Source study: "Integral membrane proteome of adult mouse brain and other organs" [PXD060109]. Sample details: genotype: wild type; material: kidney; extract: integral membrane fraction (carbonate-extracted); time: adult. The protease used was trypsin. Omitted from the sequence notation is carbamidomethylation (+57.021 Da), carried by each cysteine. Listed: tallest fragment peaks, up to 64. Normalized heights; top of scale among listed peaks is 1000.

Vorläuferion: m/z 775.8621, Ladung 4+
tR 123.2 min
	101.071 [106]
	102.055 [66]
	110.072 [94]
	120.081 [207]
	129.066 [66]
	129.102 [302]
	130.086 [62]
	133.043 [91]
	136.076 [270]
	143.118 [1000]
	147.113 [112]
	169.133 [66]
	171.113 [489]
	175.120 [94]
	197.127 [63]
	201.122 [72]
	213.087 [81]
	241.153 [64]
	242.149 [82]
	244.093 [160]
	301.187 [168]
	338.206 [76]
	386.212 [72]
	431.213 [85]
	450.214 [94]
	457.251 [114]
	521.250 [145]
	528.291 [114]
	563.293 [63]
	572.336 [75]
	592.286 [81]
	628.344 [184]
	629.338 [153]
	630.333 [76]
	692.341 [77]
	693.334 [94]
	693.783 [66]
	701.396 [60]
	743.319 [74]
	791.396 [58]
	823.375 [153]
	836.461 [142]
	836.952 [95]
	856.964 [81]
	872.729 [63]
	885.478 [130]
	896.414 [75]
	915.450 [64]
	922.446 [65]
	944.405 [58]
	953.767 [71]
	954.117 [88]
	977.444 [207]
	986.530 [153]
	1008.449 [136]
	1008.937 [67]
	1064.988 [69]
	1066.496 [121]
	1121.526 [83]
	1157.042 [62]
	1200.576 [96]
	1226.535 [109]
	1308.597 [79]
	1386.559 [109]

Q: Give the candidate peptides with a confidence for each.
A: AVAGDASESALLKCIEVCCGSVMEMREK, 0.99

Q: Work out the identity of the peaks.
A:
101.07 → internal AG-CO
102.06 → immonium E
129.07 → internal AG
129.10 → y1-H2O
130.09 → y1-NH3
133.04 → immonium C(cam)
143.12 → a2
147.11 → y1
171.11 → b2
242.15 → b3
244.09 → internal AGD
563.29 → y4
692.34 → y5
693.78 → y11^2
743.32 → y12^2
823.38 → y6
872.73 → y22^3
896.41 → y23^3
922.45 → y7
944.41 → y15^2
953.77 → y25^3
977.44 → y26^3
1008.45 → y16^2
1064.99 → y17^2
1066.50 → y9
1121.53 → y18^2
1157.04 → y19^2
1200.58 → y20^2
1226.54 → y10
1308.60 → y22^2
1386.56 → y11

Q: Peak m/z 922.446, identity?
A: The peak at m/z 922.446 belongs to y7, i.e. the last 7 residues (VMEMREK), charge 1+.